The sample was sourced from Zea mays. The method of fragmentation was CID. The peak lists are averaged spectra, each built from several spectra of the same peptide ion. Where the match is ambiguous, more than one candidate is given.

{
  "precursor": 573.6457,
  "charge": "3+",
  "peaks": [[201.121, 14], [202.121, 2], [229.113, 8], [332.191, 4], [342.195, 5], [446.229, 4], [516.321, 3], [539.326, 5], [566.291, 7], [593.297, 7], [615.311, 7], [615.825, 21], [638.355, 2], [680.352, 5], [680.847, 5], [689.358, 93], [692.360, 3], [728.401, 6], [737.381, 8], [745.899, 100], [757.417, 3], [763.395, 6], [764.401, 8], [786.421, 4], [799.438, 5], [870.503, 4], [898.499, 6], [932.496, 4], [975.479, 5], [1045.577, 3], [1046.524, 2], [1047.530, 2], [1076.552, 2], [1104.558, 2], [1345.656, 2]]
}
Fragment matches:
332.191,y3
446.229,y4
593.297,y5
692.360,y6
763.395,y7
975.479,y9
566.291,y10++
615.825,y11++
689.358,y12++
745.899,y13++
229.113,b2
342.195,b3
680.352,y12-H2O++
680.847,y12-NH3++
737.381,y13-NH3++
201.121,a2
516.321,int LFVR
202.121,a2 13C
Best candidate: DLLFVRPDAVFNGQK (confidence 99%)
Modified residues: none
Molecular formula: C79H123N21O22